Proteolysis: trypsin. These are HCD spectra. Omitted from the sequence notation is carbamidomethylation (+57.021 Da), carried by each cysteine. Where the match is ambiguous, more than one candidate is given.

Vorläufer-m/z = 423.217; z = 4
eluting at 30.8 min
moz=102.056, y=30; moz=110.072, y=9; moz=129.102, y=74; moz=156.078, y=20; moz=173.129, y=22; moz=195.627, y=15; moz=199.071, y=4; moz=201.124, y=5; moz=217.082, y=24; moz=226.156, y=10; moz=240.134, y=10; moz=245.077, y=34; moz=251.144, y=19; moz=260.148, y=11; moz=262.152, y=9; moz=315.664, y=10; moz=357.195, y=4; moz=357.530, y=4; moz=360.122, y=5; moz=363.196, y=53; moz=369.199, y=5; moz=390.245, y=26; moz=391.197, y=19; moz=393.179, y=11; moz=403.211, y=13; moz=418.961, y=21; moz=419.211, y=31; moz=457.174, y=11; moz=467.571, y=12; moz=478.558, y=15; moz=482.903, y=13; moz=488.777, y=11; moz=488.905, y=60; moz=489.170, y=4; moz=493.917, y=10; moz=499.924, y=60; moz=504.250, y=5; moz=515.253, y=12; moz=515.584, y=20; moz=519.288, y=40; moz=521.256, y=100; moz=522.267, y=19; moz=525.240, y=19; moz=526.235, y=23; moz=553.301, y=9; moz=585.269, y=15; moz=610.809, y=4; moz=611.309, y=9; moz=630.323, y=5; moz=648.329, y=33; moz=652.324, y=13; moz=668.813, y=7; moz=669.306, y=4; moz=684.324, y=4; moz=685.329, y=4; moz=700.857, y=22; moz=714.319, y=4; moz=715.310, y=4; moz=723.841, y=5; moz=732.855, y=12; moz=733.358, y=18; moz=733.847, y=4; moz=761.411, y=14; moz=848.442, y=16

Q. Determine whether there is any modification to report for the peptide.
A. Reportable modification: yes; oxidation on M4.

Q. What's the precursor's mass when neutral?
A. Neutral mass = 4 × (m/z − 1.00728) = 1688.839 Da.

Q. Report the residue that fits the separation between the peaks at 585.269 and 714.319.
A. The gap amounts to 129.050; the matching residue is glutamate (E) at residue mass 129.043.

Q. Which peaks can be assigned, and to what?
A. y3 +SRK = 390.245, y3^2 = 195.627, y4 +E = 519.288, y4^2 = 260.148, y5 +E = 648.329, y6 +L = 761.411, y7 +S = 848.442, y8^2 +K = 488.777, y9^2 +E = 553.301, y9^3 = 369.199, y10^2 +D = 610.809, y11^2 +M(+15.99) = 684.324, y12^2 +P = 732.855, y12^3 = 488.905, y13^3 +P = 521.256, b2 +KP = 226.156, b5 +PM(+15.99)D = 585.269, b6 +E = 714.319, b10^3 = 391.197, b13^3 +ESR = 515.253, y1-H2O = 129.102, y4-H2O^2 = 251.144, y5-H2O = 630.323, y5-H2O^2 = 315.664, y11-CH4SO^2 = 652.324, y12-CH4SO^2 = 700.857, y12-H2O^2 = 723.841, b12-H2O^2 = 685.329, parent-NH3^4 = 418.961, int(SL-CO) = 173.129, int(ES-H2O) = 199.071, int(SL) = 201.124, int(ES) = 217.082, int(DE) = 245.077, int(PM(+15.99)D) = 360.122, int(PPM(+15.99)D) = 457.174, imm(E) = 102.056, parent-NH3^4 13C = 419.211, b13^3 13C = 515.584, y12^2 13C = 733.358

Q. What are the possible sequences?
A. {"KPPM(+15.99)DEKSLEESRK": "high"}